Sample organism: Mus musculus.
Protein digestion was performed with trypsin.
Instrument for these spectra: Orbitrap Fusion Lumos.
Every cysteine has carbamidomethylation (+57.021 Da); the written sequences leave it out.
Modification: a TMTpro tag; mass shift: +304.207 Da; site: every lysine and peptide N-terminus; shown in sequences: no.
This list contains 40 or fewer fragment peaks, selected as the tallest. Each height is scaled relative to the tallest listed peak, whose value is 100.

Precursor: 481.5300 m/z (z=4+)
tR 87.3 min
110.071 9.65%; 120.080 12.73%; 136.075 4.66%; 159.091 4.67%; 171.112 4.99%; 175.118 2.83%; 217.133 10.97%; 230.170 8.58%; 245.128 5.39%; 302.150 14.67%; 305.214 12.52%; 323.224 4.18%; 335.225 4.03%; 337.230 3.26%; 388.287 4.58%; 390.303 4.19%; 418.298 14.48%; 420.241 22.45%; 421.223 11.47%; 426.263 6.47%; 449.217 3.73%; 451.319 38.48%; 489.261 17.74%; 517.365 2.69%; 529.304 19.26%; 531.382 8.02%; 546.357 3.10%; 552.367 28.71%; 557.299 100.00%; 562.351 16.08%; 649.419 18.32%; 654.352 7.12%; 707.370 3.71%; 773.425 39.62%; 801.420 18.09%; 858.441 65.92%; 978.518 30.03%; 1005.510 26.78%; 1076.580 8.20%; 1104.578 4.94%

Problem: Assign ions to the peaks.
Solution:
451.32 y1+ +K
552.37 y2+ +T
649.42 y3+ +P
420.24 b1+ +D
557.30 b2+ +H
654.35 b3+ +P
801.42 b4+ +F
858.44 b5+ +G
1005.51 b6+ +F
1104.58 b7+ +V
529.30 a2+
773.43 a4+
1076.58 a7+
171.11 internal VA
217.13 internal PF-CO
245.13 internal PF
302.15 internal PFG
449.22 internal PFGF
110.07 immonium H
120.08 immonium F
305.21 cleaved tag

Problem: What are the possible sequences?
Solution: DHPFGFVAVPTK
Confidence: very strong, 99%

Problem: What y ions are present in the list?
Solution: y1, y2 and y3.

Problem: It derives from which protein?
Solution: SUMO-conjugating enzyme UBC9 (Ube2i, P63280), residues 19 to 30.

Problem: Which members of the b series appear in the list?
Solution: b1, b2, b3, b4, b5, b6 and b7.

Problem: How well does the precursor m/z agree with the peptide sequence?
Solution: The calculated m/z equals 481.5301; accordingly, the error equals -0.1 ppm.